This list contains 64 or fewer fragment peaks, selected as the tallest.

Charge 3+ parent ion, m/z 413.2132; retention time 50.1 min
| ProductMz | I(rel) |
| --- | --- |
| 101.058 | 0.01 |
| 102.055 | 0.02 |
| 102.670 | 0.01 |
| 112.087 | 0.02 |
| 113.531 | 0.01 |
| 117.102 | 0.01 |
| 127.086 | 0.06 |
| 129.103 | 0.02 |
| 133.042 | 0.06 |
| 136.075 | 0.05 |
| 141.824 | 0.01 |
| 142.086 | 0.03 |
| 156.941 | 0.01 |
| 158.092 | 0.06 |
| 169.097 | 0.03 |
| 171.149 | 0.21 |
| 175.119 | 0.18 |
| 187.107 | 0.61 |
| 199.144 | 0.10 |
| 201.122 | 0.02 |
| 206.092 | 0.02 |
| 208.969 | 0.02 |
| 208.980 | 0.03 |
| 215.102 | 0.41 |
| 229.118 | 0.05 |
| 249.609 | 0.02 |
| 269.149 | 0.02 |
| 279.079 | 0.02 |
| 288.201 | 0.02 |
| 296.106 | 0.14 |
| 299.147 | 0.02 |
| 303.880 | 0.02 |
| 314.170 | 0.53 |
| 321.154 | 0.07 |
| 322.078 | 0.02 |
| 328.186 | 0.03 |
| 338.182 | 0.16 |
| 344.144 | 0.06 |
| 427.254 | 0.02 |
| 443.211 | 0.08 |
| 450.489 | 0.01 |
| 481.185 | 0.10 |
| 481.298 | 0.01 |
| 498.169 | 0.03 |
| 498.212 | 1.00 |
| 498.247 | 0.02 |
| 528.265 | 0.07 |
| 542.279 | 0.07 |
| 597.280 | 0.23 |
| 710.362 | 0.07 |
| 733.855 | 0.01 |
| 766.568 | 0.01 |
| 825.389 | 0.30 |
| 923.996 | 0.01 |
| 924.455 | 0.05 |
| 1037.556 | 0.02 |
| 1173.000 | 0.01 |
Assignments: 112.087: Imm-R-NH3, 133.042: Imm-C(cam), 136.075: Imm-Y, 158.092: y1-NH3, 171.149: internal VV-CO, 175.119: y1, 187.107: a2, 199.144: internal VV, 201.122: internal DL-CO, 215.102: b2, 229.118: internal DL, 249.609: y3++, 299.147: y4++, 314.170: b3, 321.154: y2-NH3, 328.186: internal VDL, 338.182: y2, 427.254: internal VVDL, 481.185: y3-NH3, 498.212: y3, 528.265: b5, 597.280: y4, 710.362: y5, 825.389: y6, 924.455: y7
Suggested sequence: DVVVDLVC[Carbamidomethyl]YR
Match confidence: almost certain
Lower-ranked matches: none
Modified residues: carbamidomethylation on C8; Formula: C54H88N14O17S; Share of listed intensity explained: 83%; Order not fixed by the main ion series: D1-V2

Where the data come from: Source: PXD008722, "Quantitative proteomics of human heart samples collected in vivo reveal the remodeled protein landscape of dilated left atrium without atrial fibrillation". Source organism: Homo sapiens. The sample: material: right atrium biopsy; clinical group: mitral valve regurgitation; fraction: 12. Enzyme: trypsin. Fragmentation by HCD; spectra measured on Q Exactive.